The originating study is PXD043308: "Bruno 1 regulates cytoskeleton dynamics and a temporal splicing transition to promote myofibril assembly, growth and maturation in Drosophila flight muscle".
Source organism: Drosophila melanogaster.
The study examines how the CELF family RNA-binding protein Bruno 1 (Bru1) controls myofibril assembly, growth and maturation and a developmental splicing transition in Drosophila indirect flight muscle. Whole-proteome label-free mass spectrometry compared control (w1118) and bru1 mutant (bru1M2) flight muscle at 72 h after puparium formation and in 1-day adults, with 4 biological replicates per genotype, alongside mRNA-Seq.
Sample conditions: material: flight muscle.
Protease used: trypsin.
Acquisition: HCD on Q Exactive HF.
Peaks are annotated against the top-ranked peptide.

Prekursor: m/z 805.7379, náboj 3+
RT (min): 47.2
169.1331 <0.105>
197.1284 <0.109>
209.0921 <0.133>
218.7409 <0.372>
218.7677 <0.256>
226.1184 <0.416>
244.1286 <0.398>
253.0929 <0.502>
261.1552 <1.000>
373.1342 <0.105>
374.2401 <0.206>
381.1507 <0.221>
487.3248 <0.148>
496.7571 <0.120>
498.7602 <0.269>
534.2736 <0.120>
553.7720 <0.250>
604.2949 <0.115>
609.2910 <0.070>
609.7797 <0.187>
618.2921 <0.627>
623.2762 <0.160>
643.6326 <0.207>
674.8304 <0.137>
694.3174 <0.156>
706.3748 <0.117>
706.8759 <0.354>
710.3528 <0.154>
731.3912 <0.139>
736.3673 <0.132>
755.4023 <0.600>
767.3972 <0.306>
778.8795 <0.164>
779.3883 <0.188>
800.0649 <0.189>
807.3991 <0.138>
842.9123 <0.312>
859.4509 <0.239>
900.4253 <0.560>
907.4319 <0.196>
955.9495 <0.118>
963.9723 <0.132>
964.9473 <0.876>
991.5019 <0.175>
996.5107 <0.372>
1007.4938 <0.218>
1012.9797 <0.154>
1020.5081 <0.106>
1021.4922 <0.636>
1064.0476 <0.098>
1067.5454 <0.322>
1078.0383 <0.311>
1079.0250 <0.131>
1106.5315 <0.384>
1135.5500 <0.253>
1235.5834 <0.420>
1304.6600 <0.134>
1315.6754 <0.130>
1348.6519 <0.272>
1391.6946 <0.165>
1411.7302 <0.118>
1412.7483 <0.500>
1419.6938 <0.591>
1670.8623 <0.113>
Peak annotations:
244.1286	y_2-NH3
253.0929	b_2
261.1552	y_2
373.1342	QDE internal
374.2401	y_3
381.1507	b_3
487.3248	y_4
498.7602	y_8²⁺
534.2736	y_9²⁺
553.7720	b_9²⁺
609.2910	b_10-H2O²⁺
609.7797	b_10-NH3²⁺
618.2921	b_10²⁺
674.8304	b_11²⁺
710.3528	b_12²⁺
731.3912	y_6
767.3972	y_19³⁺
778.8795	b_13²⁺
779.3883	b_13²⁺ isotope
800.0649	p-NH3³⁺
842.9123	b_14²⁺
859.4509	y_7
900.4253	b_15²⁺
955.9495	b_16-H2O²⁺
964.9473	b_16²⁺
991.5019	b_8
996.5107	y_8
1012.9797	b_17-NH3²⁺
1021.4922	b_17²⁺
1067.5454	y_9
1078.0383	b_18²⁺
1106.5315	b_9
1235.5834	b_10
1348.6519	b_11
1391.6946	a_12
1419.6938	b_12
Best match: DHQIRNLNDEIAHQDELINK
Confidence: 0.99
Elemental formula: C101H163N33O36
Calculated mass: 2414.1938 Da
Precursor mass error: -0.8 ppm
Intensity explained: 67%
Bond coverage: 14 of 19
Measured neutral mass: 2414.192 Da
Order not shown by the fragments: I4-N8, N19-K20